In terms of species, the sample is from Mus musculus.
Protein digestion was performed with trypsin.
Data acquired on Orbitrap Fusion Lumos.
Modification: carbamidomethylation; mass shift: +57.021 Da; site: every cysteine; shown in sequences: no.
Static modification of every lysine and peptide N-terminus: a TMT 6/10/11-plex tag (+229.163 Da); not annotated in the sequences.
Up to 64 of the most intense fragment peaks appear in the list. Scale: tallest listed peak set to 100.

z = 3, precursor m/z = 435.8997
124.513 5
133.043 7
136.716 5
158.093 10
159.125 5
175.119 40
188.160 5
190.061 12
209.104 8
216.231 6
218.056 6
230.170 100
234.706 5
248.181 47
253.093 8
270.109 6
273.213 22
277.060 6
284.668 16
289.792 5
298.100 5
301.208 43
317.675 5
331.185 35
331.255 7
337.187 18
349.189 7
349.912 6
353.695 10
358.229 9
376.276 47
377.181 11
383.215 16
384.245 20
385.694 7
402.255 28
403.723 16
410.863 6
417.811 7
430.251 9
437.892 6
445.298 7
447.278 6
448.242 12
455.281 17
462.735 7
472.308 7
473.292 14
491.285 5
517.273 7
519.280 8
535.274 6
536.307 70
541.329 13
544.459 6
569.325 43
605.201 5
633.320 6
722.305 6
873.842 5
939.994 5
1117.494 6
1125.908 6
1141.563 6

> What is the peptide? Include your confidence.
AM(ox)ANHCK
Certainty: 99%

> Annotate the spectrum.
230.17  intact tag
536.31  y2
376.28  y1
301.21  b1
569.33  b4-64
273.21  a1
384.25  b2-64
337.19  y3^2+
455.28  b3-64
448.24  b2
377.18  b5-17^2+
519.28  b3
385.69  b5^2+
133.04  immonium C(cam)
633.32  b4
491.29  a3

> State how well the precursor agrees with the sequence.
By calculation the m/z is 435.8984, which means an error of +2.9 ppm.

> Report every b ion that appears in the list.
b1, b2, b3, b4 and b5.